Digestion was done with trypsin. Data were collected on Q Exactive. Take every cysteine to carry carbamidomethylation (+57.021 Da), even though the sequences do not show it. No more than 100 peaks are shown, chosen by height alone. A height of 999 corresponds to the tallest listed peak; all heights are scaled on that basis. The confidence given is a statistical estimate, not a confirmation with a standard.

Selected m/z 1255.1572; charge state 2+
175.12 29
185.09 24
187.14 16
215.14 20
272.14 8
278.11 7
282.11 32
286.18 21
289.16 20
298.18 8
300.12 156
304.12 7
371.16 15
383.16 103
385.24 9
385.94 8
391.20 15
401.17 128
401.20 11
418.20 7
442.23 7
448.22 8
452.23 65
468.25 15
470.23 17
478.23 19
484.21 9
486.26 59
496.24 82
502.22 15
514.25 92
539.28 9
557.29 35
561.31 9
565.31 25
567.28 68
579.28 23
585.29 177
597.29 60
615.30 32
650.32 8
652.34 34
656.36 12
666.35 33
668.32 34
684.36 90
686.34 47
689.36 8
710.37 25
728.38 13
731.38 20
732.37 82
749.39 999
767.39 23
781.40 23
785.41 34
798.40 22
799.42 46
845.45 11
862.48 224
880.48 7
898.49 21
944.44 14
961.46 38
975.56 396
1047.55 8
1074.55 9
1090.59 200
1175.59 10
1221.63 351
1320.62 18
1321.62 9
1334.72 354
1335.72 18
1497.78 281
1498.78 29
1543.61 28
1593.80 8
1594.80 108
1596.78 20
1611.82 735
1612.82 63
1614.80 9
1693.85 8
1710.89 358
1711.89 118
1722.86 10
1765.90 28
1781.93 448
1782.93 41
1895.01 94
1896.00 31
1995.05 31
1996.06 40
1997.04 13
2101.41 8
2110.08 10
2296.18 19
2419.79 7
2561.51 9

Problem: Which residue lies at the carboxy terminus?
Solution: R, arginine.

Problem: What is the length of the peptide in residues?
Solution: Its length is 22 residues.

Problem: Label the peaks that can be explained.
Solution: 175.12 (y1); 185.09 (internal PS); 187.14 (a2); 215.14 (b2); 272.14 (y2-NH3); 278.11 (internal NY); 282.11 (internal PSD-H2O); 286.18 (internal TLA); 289.16 (y2); 298.18 (internal LPS); 300.12 (internal PSD); 304.12 (internal SDT); 385.24 (internal TLAV); 391.20 (internal NYL); 401.17 (internal TPSD); 401.20 (internal DTLA); 448.22 (internal AVNY); 452.23 (y3); 478.23 (internal SLYN); 486.26 (a5); 496.24 (b5-H2O); 514.25 (b5); 565.31 (y4); 585.29 (internal PSDTLA); 597.29 (b6-H2O); 615.30 (b6); 652.34 (y5); 710.37 (b7-H2O); 728.38 (b7); 731.38 (y6-H2O); 732.37 (y6-NH3); 749.39 (y6); 781.40 (b8-H2O); 799.42 (b8); 845.45 (y7-NH3); 862.48 (y7); 880.48 (b9-H2O); 898.49 (b9); 975.56 (y8); 1090.59 (y9); 1175.59 (b11); 1221.63 (y10); 1334.72 (y11); 1335.72 (y11 isotope); 1497.78 (y12); 1498.78 (y12 isotope); 1593.80 (y13-H2O); 1594.80 (y13-NH3); 1611.82 (y13); 1612.82 (y13 isotope); 1693.85 (y14-NH3); 1710.89 (y14); 1711.89 (y14 isotope); 1781.93 (y15); 1782.93 (y15 isotope); 1895.01 (y16); 1896.00 (y16 isotope)

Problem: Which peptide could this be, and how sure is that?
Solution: ITPSDTLAVNYLMDLLPSLYNR 99%

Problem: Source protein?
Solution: Uncharacterized protein (FUT82_00265, A0AAE6IRW9, Treponema phagedenis), residues 95 to 116 (not unique: other genes encoding it, 1).